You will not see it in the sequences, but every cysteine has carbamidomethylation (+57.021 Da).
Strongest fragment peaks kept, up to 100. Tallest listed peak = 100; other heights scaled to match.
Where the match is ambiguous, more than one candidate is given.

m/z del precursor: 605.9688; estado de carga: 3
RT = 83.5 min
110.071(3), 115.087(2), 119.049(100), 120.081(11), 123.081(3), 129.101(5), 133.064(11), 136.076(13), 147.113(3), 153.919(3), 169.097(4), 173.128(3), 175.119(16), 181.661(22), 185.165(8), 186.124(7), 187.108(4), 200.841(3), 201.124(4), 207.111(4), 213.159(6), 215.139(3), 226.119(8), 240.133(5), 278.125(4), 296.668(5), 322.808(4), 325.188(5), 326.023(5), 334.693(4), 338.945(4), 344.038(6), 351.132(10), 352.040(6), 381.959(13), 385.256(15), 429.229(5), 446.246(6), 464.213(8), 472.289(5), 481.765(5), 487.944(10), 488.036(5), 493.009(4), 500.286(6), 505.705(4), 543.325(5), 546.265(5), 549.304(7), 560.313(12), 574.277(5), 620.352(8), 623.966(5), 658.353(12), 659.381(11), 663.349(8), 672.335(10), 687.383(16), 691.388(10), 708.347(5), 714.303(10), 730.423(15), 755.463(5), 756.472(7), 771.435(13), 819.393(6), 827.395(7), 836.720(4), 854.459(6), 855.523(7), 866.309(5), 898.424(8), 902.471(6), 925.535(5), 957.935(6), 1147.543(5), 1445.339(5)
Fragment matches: [(175.119, "y1"), (385.256, "y3"), (472.289, "y4"), (543.325, "y5"), (658.353, "y6"), (771.435, "y7"), (714.303, "b6"), (827.395, "b7"), (898.424, "b8")]
Match: RPTDDEIAM[Oxidation]LDASLPR (confidence 90%)
Cleavages seen: 9 of 15; Protein's organism: Mycobacterium tuberculosis; Order not shown by the fragments: R1-E6, L14-P15

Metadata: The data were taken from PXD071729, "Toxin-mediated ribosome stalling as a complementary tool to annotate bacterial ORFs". Sample source (organism): Mycobacterium tuberculosis H37Rv. The protease here was trypsin. Tandem mass spectra were obtained on Orbitrap Eclipse.